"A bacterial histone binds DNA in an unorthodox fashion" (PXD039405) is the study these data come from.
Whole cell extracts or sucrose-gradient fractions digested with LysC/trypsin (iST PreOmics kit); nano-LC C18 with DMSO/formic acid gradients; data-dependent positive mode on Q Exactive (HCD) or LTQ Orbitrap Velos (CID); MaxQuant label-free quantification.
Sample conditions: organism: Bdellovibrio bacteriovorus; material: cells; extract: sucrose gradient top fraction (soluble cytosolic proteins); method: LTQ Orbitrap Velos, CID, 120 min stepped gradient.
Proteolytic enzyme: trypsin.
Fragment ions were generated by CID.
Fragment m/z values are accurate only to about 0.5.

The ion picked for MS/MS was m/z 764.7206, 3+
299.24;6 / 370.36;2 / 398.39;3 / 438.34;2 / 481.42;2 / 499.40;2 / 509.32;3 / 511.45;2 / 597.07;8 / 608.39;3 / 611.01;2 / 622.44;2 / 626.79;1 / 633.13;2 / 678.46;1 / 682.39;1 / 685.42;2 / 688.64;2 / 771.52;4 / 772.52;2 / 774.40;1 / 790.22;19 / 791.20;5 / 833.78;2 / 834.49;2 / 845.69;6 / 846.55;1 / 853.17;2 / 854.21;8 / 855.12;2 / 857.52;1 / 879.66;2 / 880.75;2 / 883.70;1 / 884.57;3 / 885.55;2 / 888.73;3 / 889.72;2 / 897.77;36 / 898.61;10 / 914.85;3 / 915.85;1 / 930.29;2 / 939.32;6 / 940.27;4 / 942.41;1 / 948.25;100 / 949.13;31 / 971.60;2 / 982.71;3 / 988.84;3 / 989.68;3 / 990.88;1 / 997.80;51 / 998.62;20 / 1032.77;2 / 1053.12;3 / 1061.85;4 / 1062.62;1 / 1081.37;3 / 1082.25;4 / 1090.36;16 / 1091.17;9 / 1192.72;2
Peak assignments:
* 509.32 = y4
* 608.39 = y5
* 771.52 = y6
* 884.57 = y7
* 511.45 = y8^2+
* 1192.72 = y10
* 597.07 = y10^2+
* 790.22 = y13^2+
* 854.21 = y14^2+
* 897.77 = y15^2+
* 948.25 = y16^2+
* 997.80 = y17^2+
* 1061.85 = y18^2+
* 1090.36 = y19^2+
* 299.24 = b3
* 398.39 = b4
* 772.52 = y6 isotope
* 885.55 = y7 isotope
Putative peptide: IGQVTSQWAEGNHLYVAYQK
Probability correct: 99%
Mods: none; Calculated monoisotopic mass: 2291.1335 Da; Precursor mass error: +2.8 ppm; Backbone bonds with an ion: 13 of 19; Protein: Biotin synthetase (B9G79_05500, A0A1Z3N6N3); Organism: Bdellovibrio bacteriovorus